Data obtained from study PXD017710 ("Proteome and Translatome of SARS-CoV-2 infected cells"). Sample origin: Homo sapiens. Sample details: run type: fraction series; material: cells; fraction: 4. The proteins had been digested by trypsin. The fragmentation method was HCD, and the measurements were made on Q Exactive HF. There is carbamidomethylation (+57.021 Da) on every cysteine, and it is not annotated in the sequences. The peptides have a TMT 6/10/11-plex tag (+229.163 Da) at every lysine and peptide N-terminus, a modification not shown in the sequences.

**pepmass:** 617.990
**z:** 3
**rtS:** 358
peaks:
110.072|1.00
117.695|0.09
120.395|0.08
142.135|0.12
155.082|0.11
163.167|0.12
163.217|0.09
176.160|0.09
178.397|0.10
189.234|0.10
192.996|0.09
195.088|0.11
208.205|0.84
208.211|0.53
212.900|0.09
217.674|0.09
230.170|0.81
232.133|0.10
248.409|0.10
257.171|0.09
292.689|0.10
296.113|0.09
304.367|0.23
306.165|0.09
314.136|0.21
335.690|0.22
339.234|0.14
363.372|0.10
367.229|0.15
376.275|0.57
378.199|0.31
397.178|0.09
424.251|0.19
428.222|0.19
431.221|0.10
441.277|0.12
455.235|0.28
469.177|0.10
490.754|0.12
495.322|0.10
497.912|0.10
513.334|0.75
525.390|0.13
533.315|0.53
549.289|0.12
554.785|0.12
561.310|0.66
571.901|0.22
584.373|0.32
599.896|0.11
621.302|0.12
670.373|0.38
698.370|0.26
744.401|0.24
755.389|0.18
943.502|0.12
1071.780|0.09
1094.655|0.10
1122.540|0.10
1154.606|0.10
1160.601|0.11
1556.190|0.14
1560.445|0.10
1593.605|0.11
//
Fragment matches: immonium H 110.072 | tag ion 230.170 | y2 513.334 | b3 561.310 | y1 376.275 | a3 533.315 | a4 670.373 | y3 584.373 | b5++ 378.199 | b7++ 455.235 | b4 698.370 | y4 744.401 | b2 424.251 | y5-NH3++ 428.222 | b5 755.389 | b1 367.229 | a1 339.234 | y6 943.502 | b8++ 490.754 | b9++ 554.785 | y8++ 549.289 | int. GP 155.082 | int. GH 195.088 | y3++ 292.689 | y10+++ 431.221 | y2-H2O 495.322 | y2++ 257.171
Likeliest peptide: HGHHGPGAQCAHK - 99%
Chemical formula: C73[13C]8H124N26[15N]2O20S | Intensity explained: 60% | Backbone bonds with an ion: 11 of 12 | Organism: Homo sapiens